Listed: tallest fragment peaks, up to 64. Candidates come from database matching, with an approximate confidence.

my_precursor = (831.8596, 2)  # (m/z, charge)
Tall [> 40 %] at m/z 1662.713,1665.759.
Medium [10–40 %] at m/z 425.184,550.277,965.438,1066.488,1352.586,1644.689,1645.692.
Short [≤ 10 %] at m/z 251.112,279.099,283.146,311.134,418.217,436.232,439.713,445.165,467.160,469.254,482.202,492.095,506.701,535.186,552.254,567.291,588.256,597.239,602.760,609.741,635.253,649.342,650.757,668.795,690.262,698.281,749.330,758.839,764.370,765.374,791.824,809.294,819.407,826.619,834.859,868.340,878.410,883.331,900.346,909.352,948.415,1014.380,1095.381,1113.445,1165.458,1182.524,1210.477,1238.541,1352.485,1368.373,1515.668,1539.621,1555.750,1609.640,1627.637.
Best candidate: FYNGDTSNDVNFNR
How sure: 0.99
PTMs: none
Calculated mass: 1661.7070 Da
Precursor error: -1.4 ppm
Intensity explained: 56%
Bond coverage: 11 of 13
Order not shown by the fragments: F12-R14
Peak annotations: a2 = 283.146, b2 = 311.134, y3-H2O = 418.217, b3 = 425.184, y3 = 436.232, y7^2 = 439.713, b4 = 482.202, y4 = 550.277, b5 = 597.239, y5 = 649.342, b6 = 698.281, y13-H2O^2 = 749.330, y6 = 764.370, y7 = 878.410, y8-NH3 = 948.415, y8 = 965.438, b9 = 1014.380, y9 = 1066.488, b10 = 1113.445, b11-NH3 = 1210.477, y11 = 1238.541, y12 = 1352.586, y13 = 1515.668, p = 1662.713

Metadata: The material is from Flavobacterium johnsoniae. Proteins were proteolysed with trypsin. Instrument used: timsTOF Pro.